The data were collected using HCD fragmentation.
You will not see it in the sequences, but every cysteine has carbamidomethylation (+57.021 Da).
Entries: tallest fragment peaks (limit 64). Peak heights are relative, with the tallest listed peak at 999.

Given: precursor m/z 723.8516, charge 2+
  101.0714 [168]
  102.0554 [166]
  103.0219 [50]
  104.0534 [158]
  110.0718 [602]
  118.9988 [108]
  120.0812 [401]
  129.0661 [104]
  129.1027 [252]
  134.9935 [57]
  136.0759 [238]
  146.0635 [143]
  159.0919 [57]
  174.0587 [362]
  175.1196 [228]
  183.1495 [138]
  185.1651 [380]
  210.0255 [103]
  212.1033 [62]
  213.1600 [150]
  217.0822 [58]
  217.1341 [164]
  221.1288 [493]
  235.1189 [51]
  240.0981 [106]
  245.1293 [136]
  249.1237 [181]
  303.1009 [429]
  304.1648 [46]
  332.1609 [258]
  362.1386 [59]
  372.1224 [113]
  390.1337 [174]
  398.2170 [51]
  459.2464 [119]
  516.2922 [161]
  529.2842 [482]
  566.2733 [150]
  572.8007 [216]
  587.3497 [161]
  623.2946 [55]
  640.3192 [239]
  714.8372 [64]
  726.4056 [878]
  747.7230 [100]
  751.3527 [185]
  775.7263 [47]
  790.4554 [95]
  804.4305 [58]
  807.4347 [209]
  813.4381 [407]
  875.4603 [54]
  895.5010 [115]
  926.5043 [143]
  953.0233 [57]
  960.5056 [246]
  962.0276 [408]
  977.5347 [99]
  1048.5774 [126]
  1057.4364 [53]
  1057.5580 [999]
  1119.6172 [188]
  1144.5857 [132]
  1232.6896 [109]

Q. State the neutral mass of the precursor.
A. 1445.689 Da, calculated as (m/z − 1.00728) × 2.

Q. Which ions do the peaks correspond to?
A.
y9 1057.5580
y6 726.4056
imm(H) 110.0718
y9^2 529.2842
b2 303.1009
y7 813.4381
imm(F) 120.0812
b1 174.0587
internal SPF 332.1609
y8 960.5056
y1 175.1196
y10^2 572.8007
b3 390.1337
imm(E) 102.0554
internal PF-CO 217.1341
imm(M) 104.0534
a1 146.0635
internal PF 245.1293
y10 1144.5857
y3 459.2464
b3-H2O 372.1224
p-H2O^2 714.8372
a3 362.1386
internal ES 217.0822
y7-H2O^2 398.2170

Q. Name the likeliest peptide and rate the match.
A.
* [Acetyl]-MESPFSPGLFHR (99%)

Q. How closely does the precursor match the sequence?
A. theoretical_mz=723.8454; error=+8.6 ppm.

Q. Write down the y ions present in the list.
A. y1, y3, y6, y7, y8, y9 and y10.